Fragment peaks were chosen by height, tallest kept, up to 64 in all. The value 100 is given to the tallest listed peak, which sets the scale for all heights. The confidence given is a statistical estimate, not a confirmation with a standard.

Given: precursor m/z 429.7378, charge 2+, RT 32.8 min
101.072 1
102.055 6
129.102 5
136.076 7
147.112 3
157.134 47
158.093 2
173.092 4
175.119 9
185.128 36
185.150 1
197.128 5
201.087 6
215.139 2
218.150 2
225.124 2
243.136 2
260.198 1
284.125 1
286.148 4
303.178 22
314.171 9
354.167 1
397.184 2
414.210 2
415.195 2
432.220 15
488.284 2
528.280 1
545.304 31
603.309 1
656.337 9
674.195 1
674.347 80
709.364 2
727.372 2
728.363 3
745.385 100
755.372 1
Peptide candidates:
* IAELEQR [98%]
Mods: none; Calculated monoisotopic mass: 857.4607 Da; Matched intensity: 92%; Bond coverage: 6 of 6; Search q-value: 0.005; Observed mass: 857.461 Da; Order not shown by the fragments: none
Peak labels:
101.072	immonium Q
102.055	immonium E
157.134	a2+
158.093	y1-NH3+
173.092	int. AE-CO
175.119	y1+
185.128	b2+
201.087	int. AE
215.139	int. EL-CO
225.124	int. EL-H2O
243.136	int. EL
286.148	y2-NH3+
303.178	y2+
314.171	b3+
414.210	y3-H2O+
415.195	y3-NH3+
432.220	y3+
528.280	y4-NH3+
545.304	y4+
656.337	y5-H2O+
674.347	y5+
727.372	y6-H2O+
728.363	y6-NH3+
745.385	y6+

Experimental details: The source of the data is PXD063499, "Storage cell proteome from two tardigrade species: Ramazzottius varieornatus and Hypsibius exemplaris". Species in the dataset: Ramazzottius varieornatus and Hypsibius exemplaris. Sample conditions: material: storage cells; treatment: starved 48 h. The digesting enzyme was trypsin. Which instrument and fragmentation? Orbitrap Exploris 480 and HCD.